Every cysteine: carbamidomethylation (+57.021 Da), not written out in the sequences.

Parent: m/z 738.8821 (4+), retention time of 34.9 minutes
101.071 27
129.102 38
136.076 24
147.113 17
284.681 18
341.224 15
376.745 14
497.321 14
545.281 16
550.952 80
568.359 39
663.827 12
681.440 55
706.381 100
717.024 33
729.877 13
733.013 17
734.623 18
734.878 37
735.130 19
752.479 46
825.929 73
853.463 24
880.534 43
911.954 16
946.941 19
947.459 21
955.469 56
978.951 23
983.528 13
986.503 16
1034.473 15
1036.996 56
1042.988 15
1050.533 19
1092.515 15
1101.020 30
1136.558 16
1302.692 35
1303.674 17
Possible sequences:
1) RVQIALAQYSGDPRTEWQLNAHRDK (high, 90%)
Elemental formula: C128H202N42O39 | Theoretical neutral mass: 2951.5114 Da | Precursor mass error: -4.1 ppm | Share of listed intensity explained: 75% | Bond coverage: 11 of 24 | Protein match: Collagen alpha-1(XII) chain (COL12A1, Q99715) | Position in protein: 1235-1259 | Precursor neutral mass: 2951.499 Da | Residues whose order the peaks leave open: R1-I4, G11-D12, P13-W17, L19-D24
Ions assigned: y13^3 550.952, y13^2 825.929, y16^2 955.469, y17^2 1036.996, b6 681.440, b7 752.479, b8 880.534, b5 568.359, y1-18 129.102, parent-17^4 M+1 734.878, b12 1302.692, y18^2 1101.020, Q immonium 101.071, y7 853.463, Y immonium 136.076, y16-17^2 946.941, b18^2 1050.533, parent-17^4 M+2 735.130, b5^2 284.681, parent-17^4 734.623, y1 147.113, y15^2 911.954, b17^2 986.503, y19^2 1136.558, b6^2 341.224, y18-17^2 1092.515, b7^2 376.745, b4 497.321

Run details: Taxonomy: Homo sapiens. The proteins had been digested by trypsin. MS2 fragmentation method: HCD.